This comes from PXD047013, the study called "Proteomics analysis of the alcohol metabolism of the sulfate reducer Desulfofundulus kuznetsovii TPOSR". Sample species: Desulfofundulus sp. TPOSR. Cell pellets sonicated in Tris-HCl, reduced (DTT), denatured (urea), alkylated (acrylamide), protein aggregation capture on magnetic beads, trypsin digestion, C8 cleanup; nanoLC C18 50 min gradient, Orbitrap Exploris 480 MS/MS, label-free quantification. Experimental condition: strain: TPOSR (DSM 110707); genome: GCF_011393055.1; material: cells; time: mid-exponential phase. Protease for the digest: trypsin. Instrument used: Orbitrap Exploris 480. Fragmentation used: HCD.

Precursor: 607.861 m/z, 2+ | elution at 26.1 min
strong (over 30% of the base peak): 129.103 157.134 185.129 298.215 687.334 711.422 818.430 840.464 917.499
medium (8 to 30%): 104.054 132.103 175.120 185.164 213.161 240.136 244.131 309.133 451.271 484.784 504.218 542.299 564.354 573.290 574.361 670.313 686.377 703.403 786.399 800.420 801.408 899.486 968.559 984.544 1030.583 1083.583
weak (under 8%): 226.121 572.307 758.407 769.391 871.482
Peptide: AIIVDEKTNVL [90%]
Monoisotopic mass: 1213.6918 Da | Matched intensity: 53% | Bond coverage: 7 of 10 | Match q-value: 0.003 | Neutral mass: 1213.707 Da
Ions assigned:
| m/z | ion |
|---|---|
| 132.10 | y1 |
| 157.13 | a2 |
| 185.13 | b2 |
| 213.16 | y2-H2O |
| 298.22 | b3 |
| 574.36 | y5 |
| 686.38 | y6-NH3 |
| 703.40 | y6 |
| 800.42 | y7-H2O |
| 801.41 | y7-NH3 |
| 818.43 | y7 |
| 899.49 | y8-H2O |
| 917.50 | y8 |
| 984.54 | b9 |
| 1030.58 | y9 |